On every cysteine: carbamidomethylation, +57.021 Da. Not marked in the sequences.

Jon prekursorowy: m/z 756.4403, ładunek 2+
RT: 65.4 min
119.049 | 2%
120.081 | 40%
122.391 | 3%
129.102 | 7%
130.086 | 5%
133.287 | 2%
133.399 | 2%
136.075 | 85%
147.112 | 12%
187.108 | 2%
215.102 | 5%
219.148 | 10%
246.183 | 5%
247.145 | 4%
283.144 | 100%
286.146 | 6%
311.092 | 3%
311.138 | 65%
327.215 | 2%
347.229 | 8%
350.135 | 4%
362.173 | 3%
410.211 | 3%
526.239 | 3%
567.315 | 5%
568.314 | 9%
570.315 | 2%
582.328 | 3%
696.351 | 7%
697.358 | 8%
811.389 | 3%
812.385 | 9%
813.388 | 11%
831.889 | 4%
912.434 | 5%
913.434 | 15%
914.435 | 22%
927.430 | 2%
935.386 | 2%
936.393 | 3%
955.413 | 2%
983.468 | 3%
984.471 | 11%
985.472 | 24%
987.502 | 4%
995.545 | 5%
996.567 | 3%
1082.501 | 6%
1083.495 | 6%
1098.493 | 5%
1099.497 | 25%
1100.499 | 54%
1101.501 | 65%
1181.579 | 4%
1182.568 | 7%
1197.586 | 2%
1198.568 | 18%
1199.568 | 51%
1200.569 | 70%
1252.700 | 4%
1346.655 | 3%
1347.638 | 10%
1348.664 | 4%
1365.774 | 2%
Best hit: IGRPITLEDVSAIK
Confidence: fairly confident
Modified residues: none
Theoretical neutral mass: 1510.8719 Da
Precursor mass error: -3.9 ppm
Matched intensity: 5%
Order not shown by the fragments: I1-R3, P4-D9, V10-A12
Fragment assignments: {"y1": 147.112, "y1-H2O": 129.102, "b9": 995.545, "y1-NH3": 130.086, "b12": 1252.700, "b11-H2O++": 582.328, "b13": 1365.774, "b3": 327.215}

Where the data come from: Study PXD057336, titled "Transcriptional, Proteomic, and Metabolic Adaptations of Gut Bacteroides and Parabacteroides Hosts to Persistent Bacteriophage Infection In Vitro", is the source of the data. Digestion enzyme: trypsin. Recorded with HCD fragmentation (instrument: Orbitrap Exploris 480).